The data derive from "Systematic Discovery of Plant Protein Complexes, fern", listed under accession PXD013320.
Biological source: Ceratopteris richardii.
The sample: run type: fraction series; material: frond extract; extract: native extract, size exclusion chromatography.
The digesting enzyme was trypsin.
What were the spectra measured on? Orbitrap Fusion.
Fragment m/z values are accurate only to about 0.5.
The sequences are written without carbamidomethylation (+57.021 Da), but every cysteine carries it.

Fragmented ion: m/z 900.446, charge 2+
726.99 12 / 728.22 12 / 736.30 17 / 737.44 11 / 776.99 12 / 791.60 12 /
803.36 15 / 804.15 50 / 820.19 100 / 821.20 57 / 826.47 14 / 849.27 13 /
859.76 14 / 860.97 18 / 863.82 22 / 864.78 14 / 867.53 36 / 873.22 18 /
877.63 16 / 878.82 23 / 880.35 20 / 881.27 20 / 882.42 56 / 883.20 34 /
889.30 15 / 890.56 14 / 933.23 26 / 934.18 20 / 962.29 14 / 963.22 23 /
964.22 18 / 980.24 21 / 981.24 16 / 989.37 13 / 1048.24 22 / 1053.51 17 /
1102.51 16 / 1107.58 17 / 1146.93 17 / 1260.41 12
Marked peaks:
y7: 820.19
y8: 933.23
b8: 980.24
b7-H2O: 849.27
b8-H2O: 962.29
b8-NH3: 963.22
y7 M+1: 821.20
y8 M+1: 934.18
b8 M+1: 981.24
Peptide candidates:
1. ELYNSM[Oxidation]ILPENYLGK | about even
Observed mass: 1798.877 Da